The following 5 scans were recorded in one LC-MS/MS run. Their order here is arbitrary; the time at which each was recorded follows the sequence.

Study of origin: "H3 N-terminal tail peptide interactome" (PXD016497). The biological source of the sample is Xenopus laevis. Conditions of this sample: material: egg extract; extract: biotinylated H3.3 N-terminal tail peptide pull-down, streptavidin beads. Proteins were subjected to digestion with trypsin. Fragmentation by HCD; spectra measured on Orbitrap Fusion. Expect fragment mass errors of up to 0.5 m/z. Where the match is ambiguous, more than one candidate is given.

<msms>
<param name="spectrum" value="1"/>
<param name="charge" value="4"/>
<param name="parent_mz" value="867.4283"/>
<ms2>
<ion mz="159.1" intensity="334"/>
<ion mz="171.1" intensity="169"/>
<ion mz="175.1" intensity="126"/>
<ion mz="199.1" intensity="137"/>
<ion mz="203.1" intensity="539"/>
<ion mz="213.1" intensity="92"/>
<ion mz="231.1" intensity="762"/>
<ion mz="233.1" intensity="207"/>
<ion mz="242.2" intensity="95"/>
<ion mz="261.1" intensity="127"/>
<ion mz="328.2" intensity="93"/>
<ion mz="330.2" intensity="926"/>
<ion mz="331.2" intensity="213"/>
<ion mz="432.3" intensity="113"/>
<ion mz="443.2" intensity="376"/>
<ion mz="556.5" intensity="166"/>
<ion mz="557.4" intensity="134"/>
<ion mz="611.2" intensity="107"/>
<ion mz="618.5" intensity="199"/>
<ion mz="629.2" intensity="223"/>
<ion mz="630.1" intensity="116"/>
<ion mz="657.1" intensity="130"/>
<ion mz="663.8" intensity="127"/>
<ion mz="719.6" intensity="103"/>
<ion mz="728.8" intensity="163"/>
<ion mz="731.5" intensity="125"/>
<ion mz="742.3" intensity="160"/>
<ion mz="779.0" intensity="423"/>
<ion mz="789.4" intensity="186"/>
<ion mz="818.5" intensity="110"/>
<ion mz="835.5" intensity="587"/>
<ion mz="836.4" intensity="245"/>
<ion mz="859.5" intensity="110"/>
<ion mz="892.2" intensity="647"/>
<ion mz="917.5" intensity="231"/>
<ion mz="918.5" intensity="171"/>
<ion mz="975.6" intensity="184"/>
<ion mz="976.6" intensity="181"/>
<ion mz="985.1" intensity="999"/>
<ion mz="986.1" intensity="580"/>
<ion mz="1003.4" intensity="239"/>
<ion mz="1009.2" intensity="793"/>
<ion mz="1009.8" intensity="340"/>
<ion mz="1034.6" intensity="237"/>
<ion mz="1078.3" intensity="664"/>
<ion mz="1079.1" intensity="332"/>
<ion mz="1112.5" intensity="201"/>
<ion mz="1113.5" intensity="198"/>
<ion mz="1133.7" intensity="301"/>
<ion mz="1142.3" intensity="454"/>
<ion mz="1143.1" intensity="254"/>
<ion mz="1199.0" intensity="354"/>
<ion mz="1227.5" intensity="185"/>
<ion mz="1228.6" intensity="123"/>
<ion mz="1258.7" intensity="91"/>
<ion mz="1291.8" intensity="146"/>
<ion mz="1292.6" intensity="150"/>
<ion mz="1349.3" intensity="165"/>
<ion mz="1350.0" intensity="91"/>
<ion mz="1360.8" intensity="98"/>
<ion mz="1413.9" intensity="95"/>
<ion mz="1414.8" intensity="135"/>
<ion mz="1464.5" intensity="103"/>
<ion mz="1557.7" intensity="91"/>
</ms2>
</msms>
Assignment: MVVLPTEDGEIQSVWLLTEVDHWNNEKER
Confidence: 99%
Alternatives: n/a
Annotated peaks: y15^2+ at 985.1 | b3 at 330.2 | y25^3+ at 1009.2 | b2 at 231.1 | y17^2+ at 1078.3 | y14^2+ at 892.2 | y13^2+ at 835.5 | a2 at 203.1 | y18^2+ at 1142.3 | y12^2+ at 779.0 | b4 at 443.2 | y19^2+ at 1199.0 | immonium W at 159.1 | y16^2+ at 1034.6 | y8 at 1112.5 | y6 at 789.4 | y9 at 1227.5 | y7 at 975.6 | y22^2+ at 1349.3 | a7 at 742.3 | y21^2+ at 1291.8 | y10^2+ at 663.8 | y1 at 175.1 | y9 iso1 at 1228.6 | y3 at 432.3 | y24^2+ at 1464.5 | y23^2+ at 1413.9 | b2-H2O at 213.1
Recorded at 98.2 min

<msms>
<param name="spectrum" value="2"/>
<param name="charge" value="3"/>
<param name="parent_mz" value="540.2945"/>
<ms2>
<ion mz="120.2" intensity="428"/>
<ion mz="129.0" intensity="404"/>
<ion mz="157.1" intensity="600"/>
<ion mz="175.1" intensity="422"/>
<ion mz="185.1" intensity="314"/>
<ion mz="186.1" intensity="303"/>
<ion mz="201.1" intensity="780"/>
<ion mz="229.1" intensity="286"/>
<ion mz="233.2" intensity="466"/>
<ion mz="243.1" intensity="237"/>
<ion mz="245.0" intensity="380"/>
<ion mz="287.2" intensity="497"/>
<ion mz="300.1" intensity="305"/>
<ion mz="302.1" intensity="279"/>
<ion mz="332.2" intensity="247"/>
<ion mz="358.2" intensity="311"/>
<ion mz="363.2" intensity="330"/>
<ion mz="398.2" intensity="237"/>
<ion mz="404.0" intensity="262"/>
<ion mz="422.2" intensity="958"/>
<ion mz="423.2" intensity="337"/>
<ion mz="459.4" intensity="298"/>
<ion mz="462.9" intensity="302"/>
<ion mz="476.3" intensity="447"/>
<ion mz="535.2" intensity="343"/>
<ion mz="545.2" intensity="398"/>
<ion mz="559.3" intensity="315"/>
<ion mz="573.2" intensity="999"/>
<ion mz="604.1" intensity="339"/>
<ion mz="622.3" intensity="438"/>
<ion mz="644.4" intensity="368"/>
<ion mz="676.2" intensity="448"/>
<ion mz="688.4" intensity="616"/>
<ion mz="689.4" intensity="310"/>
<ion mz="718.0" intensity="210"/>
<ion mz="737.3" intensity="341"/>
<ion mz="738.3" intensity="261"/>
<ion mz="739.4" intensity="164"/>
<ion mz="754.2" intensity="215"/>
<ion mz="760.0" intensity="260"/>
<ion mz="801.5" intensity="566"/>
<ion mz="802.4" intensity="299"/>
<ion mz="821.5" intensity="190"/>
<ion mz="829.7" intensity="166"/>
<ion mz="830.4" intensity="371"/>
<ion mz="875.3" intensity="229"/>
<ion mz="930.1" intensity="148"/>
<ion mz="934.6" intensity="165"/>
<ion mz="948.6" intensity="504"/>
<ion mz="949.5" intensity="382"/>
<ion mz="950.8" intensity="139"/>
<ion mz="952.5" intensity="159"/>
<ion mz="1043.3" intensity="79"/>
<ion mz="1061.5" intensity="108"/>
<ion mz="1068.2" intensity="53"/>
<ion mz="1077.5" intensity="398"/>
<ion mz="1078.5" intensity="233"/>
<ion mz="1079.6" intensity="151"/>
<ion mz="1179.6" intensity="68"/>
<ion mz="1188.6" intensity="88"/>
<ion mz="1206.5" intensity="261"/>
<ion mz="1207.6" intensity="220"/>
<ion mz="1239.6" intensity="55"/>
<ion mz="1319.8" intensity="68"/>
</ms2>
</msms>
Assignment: IADLEEFIENIGKK
Confidence: 99%
Alternatives: n/a
Annotated peaks: y6 at 688.4 | a2 at 157.1 | y7 at 801.5 | y8 at 948.6 | immonium F at 120.2 | y1-H2O at 129.0 | y9 at 1077.5 | y8 iso1 at 949.5 | b11^2+ at 644.4 | b13^2+ at 737.3 | y10^2+ at 604.1 | y5 at 559.3 | b2 at 185.1 | y6 iso1 at 689.4 | b3 at 300.1 | y7 iso1 at 802.4 | y10 at 1206.5 | y3 at 332.2 | y9 iso1 at 1078.5 | y10 iso1 at 1207.6 | y12^2+ at 718.0 | y10-H2O at 1188.6 | y11 at 1319.8
Recorded at 82.2 min

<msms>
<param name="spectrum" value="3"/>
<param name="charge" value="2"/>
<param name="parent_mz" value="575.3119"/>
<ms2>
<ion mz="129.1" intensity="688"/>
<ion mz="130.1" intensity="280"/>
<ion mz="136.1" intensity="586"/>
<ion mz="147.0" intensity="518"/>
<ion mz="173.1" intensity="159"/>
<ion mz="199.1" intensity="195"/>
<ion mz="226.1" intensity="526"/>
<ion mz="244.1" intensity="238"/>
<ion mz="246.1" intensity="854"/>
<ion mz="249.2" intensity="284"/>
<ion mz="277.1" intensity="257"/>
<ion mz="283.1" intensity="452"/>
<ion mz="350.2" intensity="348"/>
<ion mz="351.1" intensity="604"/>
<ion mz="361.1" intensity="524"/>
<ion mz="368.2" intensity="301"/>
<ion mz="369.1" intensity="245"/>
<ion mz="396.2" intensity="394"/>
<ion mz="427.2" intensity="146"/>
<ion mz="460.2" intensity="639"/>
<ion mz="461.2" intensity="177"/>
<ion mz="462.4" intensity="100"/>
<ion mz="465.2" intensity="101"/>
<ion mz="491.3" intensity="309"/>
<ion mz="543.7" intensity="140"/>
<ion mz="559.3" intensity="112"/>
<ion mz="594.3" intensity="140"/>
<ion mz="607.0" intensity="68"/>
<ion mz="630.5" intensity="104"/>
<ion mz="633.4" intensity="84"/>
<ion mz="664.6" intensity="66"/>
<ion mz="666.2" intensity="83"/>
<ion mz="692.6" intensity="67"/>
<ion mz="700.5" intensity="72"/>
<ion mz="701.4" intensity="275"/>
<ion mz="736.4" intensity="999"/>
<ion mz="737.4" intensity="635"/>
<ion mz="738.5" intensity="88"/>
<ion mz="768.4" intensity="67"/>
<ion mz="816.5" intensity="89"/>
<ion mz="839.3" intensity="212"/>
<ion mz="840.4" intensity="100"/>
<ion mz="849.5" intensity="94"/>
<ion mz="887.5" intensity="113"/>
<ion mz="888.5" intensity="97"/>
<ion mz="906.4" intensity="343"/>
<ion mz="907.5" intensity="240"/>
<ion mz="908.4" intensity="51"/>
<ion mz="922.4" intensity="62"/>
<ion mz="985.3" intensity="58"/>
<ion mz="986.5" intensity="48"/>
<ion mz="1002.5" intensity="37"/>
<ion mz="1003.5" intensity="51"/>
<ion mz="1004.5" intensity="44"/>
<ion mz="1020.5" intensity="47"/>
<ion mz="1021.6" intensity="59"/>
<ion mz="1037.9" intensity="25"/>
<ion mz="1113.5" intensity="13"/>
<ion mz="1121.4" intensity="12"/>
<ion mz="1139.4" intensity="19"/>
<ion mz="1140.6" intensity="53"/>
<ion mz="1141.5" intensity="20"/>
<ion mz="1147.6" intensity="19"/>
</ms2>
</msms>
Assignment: ENGLYIVDVK
Confidence: 99%
Alternatives: n/a
Annotated peaks: y6 at 736.4 | y2 at 246.1 | y1-H2O at 129.1 | y4 at 460.2 | immonium Y at 136.1 | b2-H2O at 226.1 | y3 at 361.1 | y1 at 147.0 | b3-H2O at 283.1 | b4-H2O at 396.2 | y8 at 906.4 | y8 iso1 at 907.5 | b2 at 244.1 | y4 iso1 at 461.2 | b8-NH3 at 887.5 | y7 at 849.5 | b9-H2O at 985.3 | y9 at 1020.5 | y9-H2O at 1002.5
Recorded at 52.3 min

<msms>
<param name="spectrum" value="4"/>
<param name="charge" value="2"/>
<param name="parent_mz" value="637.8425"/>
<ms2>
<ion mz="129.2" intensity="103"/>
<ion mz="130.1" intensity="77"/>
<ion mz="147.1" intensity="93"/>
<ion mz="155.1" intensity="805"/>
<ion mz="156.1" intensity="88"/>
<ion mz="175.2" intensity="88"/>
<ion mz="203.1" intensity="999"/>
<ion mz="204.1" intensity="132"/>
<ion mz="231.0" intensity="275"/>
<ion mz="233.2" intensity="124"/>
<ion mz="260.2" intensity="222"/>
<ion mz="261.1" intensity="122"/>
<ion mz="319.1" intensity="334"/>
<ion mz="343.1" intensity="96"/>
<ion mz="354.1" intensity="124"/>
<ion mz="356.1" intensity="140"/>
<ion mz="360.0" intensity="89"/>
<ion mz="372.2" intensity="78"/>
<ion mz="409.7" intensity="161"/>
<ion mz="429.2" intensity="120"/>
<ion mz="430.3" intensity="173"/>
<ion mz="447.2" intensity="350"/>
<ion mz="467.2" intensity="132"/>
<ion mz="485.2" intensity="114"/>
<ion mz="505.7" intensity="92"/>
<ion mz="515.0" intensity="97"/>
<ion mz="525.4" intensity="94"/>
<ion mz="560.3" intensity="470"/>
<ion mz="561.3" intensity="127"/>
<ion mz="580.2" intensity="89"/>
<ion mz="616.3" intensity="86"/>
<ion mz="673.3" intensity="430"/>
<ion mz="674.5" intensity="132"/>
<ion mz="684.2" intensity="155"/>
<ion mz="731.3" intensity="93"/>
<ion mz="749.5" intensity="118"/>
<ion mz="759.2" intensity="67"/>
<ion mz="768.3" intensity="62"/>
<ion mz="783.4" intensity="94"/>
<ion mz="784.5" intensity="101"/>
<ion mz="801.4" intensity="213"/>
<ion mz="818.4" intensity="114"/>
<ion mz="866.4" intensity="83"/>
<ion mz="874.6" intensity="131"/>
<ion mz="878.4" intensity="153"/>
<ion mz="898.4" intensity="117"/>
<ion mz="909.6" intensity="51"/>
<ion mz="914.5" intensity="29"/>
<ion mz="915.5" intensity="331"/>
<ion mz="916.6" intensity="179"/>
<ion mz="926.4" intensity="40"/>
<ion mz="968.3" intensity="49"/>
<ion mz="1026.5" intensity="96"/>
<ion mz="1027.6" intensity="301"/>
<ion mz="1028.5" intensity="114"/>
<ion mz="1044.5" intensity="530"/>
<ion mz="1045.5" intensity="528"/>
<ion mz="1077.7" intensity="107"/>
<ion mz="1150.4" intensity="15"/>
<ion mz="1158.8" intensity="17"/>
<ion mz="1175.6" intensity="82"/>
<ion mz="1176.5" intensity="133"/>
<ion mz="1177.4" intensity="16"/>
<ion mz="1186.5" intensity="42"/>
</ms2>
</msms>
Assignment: VMENQLLQTAK
Confidence: 99%
Alternatives: n/a
Annotated peaks: a2 at 203.1 | y9 at 1044.5 | y5 at 560.3 | y6 at 673.3 | y4 at 447.2 | y3 at 319.1 | y8 at 915.5 | b2 at 231.0 | y7 at 801.4 | y8 iso1 at 916.6 | y4-NH3 at 430.3 | y6 iso1 at 674.5 | y5 iso1 at 561.3 | y4-H2O at 429.2 | y8-NH3 at 898.4 | y9-H2O at 1026.5 | y7-H2O at 783.4 | y1 at 147.1 | b3 at 360.0 | y10 at 1175.6
Recorded at 33.5 min

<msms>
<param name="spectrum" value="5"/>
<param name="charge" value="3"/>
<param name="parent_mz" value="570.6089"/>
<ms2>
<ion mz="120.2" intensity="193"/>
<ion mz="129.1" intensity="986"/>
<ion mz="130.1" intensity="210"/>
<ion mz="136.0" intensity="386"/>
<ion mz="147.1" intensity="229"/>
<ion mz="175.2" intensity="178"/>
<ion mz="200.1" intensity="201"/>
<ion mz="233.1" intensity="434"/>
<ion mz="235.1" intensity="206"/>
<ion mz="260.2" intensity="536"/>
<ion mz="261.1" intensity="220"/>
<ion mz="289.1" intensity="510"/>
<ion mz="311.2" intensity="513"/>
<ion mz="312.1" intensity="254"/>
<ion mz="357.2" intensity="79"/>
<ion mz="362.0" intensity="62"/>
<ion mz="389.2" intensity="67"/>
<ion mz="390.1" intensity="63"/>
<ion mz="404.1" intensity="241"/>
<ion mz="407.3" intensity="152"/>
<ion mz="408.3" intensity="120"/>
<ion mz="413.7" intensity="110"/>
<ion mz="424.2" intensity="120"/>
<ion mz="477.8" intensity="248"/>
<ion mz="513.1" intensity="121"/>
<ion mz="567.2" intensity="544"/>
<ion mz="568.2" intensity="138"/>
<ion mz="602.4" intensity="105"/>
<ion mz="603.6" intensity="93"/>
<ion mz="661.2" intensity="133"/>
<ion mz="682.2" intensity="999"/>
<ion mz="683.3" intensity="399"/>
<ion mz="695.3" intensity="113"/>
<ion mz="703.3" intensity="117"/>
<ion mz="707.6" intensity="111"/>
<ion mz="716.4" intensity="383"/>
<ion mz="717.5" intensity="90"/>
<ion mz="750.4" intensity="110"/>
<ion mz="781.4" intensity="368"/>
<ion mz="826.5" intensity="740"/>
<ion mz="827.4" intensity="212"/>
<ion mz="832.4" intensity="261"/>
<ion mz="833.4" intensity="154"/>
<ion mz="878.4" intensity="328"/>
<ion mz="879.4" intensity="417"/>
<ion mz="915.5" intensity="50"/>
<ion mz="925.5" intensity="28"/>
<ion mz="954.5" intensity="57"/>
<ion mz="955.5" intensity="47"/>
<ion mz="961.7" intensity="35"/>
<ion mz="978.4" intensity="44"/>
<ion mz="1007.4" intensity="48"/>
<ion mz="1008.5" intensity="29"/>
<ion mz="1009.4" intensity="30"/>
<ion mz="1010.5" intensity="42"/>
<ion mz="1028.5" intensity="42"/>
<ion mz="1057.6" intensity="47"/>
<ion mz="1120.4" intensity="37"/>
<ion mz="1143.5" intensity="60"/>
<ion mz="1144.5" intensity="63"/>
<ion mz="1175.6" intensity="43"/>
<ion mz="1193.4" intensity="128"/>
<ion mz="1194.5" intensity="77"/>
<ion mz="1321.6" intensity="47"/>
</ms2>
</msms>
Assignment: IFQKGEEPVDYDGGR
Confidence: 99%
Alternatives: n/a
Annotated peaks: y6 at 682.2 | y5 at 567.2 | y3 at 289.1 | a2 at 233.1 | y6 iso1 at 683.3 | immonium Y at 136.0 | y13-H2O^2+ at 716.4 | y7 at 781.4 | y8 at 878.4 | b7 at 832.4 | y4 at 404.1 | immonium F at 120.2 | y1 at 175.2 | b7 iso1 at 833.4 | y5 iso1 at 568.2 | y12^2+ at 661.2 | y11 at 1193.4 | b6 at 703.3 | y11 iso1 at 1194.5 | b3 at 389.2 | b10 at 1143.5 | y9 at 1007.4 | y12 at 1321.6 | b9-H2O at 1010.5 | b9 at 1028.5 | y9 iso1 at 1008.5
Recorded at 24.6 min